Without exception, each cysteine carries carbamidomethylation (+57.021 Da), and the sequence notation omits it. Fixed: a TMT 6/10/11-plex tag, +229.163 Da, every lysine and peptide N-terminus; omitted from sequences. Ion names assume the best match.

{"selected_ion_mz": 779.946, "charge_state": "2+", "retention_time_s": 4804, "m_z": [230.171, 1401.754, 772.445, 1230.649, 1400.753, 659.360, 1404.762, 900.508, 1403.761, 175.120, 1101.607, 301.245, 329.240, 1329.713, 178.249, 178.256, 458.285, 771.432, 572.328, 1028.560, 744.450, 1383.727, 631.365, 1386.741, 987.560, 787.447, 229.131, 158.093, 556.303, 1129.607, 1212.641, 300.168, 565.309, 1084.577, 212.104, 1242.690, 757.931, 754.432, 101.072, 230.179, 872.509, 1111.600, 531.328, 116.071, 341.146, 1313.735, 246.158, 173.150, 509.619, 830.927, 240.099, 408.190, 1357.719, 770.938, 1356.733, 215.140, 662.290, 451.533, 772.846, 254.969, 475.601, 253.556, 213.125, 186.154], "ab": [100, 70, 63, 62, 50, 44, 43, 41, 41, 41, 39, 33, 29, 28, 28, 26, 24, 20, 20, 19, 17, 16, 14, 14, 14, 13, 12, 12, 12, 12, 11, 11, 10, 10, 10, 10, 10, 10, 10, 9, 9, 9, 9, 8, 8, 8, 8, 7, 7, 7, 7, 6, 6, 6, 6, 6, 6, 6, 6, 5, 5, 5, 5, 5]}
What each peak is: 175.120 is y1 | 246.158 is y2 | 531.328 is y5 | 787.447 is y7 | 987.560 is y9 | 1101.607 is y10 | 1230.649 is y11 | 329.240 is b1 | 458.285 is b2 | 572.328 is b3 | 659.360 is b4 | 772.445 is b5 | 900.508 is b6 | 1028.560 is b7 | 1129.607 is b8 | 1242.690 is b9 | 1313.735 is b10 | 158.093 is y1-NH3 | 229.131 is y2-NH3 | 300.168 is y3-NH3 | 1084.577 is y10-NH3 | 1212.641 is y11-H2O | 754.432 is b5-H2O | 1111.600 is b8-H2O | 301.245 is a1 | 631.365 is a4 | 744.450 is a5 | 872.509 is a6 | 770.938 is parent-H2O++ | 771.432 is parent-NH3++ | 215.140 is int. TL | 101.072 is immonium Q | 230.171 is tag ion
Candidates:
1) VENSLQQTLAAR (confident)
Modifications: only the fixed ones | Chemical formula: C63[13C]4H116N19[15N]O22 | Monoisotopic mass: 1557.8678 Da | Share of listed intensity explained: 61% | Cleavages seen: 11 of 11 | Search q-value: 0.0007 | Source protein: Methyl-accepting chemotaxis sensory transducer (Dhaf_4075, B8FT68) | Residues: 326-337 | Measured neutral mass: 1557.877 Da | Residues whose order the peaks leave open: none

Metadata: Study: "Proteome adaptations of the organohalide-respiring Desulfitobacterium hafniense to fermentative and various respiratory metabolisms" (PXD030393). Sample organism: Desulfitobacterium hafniense DCB-2. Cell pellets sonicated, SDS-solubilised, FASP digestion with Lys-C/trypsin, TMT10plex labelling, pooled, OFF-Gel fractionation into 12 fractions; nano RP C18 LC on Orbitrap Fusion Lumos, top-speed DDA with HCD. Recorded for this sample: strain: DCB-2; material: cells; extract: OFF-Gel peptide fraction; fraction: 08. The peptides come from proteins digested with trypsin. Fragment spectra were generated by HCD and measured on Orbitrap Fusion Lumos.